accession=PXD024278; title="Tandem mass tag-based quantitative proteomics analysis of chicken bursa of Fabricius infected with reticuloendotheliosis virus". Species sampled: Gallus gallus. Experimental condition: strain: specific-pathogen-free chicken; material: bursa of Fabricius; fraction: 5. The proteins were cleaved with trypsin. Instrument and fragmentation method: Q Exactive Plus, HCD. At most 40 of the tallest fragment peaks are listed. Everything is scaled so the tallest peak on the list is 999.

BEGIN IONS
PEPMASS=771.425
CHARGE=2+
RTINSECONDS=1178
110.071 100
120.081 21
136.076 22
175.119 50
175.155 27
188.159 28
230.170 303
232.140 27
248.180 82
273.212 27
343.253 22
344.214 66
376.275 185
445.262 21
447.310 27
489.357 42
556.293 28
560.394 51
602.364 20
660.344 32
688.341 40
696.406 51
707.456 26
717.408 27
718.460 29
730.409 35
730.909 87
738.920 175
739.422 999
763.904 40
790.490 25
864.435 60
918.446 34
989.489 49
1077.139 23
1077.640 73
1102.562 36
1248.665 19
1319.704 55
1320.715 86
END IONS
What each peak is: imm. F at 120.081 | tag ion at 230.170 | b1 at 344.214 | y1 at 376.275 | b2 at 445.262 | y2 at 489.357 | y3 at 560.394 | a4 at 660.344 | b4 at 688.341 | y4 at 707.456 | p-CH4SO++ at 739.422 | b6-CH4SO at 918.446 | b7-CH4SO at 989.489 | b8-CH4SO at 1102.562
ID: [TMT6plex]-NTNEM[Oxidation]FAIK[TMT6plex], probability 0.90
Modified residues: a TMT 6/10/11-plex tag on the N-terminus, oxidation on M5 and a TMT 6/10/11-plex tag on K9
Elemental formula: C62[13C]8H114N14[15N]2O20S
Intensity explained: 60%
Backbone bonds with an ion: 7 of 8
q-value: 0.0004
Protein: Serine/threonine-protein kinase N2 (PKN2, E1BYS6)
Species: Gallus gallus
Observed mass: 1540.835 Da